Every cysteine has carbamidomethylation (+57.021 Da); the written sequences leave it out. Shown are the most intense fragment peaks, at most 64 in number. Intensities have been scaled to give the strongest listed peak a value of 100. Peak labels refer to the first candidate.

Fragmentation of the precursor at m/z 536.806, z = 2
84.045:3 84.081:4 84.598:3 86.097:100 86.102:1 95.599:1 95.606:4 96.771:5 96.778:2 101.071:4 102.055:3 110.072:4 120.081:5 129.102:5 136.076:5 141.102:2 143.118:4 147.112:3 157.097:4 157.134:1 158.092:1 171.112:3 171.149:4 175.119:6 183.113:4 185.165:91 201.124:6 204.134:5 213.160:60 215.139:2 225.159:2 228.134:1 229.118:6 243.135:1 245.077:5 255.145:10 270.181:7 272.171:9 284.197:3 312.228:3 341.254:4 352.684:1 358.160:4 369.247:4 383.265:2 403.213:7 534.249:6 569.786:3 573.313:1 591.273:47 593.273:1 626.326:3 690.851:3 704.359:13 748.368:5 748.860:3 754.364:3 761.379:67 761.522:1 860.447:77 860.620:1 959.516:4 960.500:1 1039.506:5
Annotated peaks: 175.119 y1 | 272.171 y2 | 403.213 y3 | 534.249 y4 | 591.273 y5 | 704.359 y6 | 352.684 y6 2+ | 761.379 y7 | 860.447 y8 | 959.516 y9 | 213.160 b2 | 312.228 b3 | 369.247 b4 | 158.092 y1-NH3 | 255.145 y2-NH3 | 185.165 a2 | 341.254 a4 | 129.102 int. VG-CO | 143.118 int. GL-CO | 157.097 int. VG | 171.112 int. GL | 228.134 int. GLG | 270.181 int. VGL | 86.097 imm. L/I
What it could be: {"LVVGLGMMPR": "99%"}
Modifications: none
Backbone bonds with an ion: 9 of 9
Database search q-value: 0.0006

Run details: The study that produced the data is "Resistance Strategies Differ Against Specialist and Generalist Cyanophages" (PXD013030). Conditions of this sample: organism: Synechococcus; treatment: cyanophage infection. Proteolysis was carried out with trypsin. Precursors were fragmented using HCD; instrument: Q Exactive.